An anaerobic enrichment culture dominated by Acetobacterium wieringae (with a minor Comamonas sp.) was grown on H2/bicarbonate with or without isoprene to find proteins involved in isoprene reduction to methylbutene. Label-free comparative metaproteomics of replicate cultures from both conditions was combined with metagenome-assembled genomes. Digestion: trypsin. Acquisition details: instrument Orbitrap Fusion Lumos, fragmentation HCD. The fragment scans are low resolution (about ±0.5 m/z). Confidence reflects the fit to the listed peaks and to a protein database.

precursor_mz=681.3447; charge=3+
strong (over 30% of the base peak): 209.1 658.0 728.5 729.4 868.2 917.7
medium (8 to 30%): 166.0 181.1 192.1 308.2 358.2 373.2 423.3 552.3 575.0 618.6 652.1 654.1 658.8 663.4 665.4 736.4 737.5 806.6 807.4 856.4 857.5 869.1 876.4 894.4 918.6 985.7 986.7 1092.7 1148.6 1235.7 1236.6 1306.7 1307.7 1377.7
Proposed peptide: AHVDELAASYEKPEEVVR
Confidence: very high
Mods: none
Chemical formula: C89H140N24O31
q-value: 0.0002
Order not shown by the fragments: A1-H2, P13-E15, V16-R18
Labelled peaks: a2 at 181.1, b2-NH3 at 192.1, b2 at 209.1, b3 at 308.2, y3 at 373.2, b4 at 423.3, b5 at 552.3, y9^2+ at 575.0, y10^2+ at 618.6, y11^2+ at 654.1, b12^2+ at 658.0, b6 at 665.4, y6 at 728.5, y6 iso1 at 729.4, b7 at 736.4, b7 iso1 at 737.5, b8 at 807.4, y7 at 856.4, y7 iso1 at 857.5, y15^2+ at 868.2, b9 at 894.4, y16^2+ at 917.7, y8 at 985.7, y8 iso1 at 986.7, y9 at 1148.6, y10 at 1235.7, y10 iso1 at 1236.6, y11 at 1306.7, y11 iso1 at 1307.7, y12 at 1377.7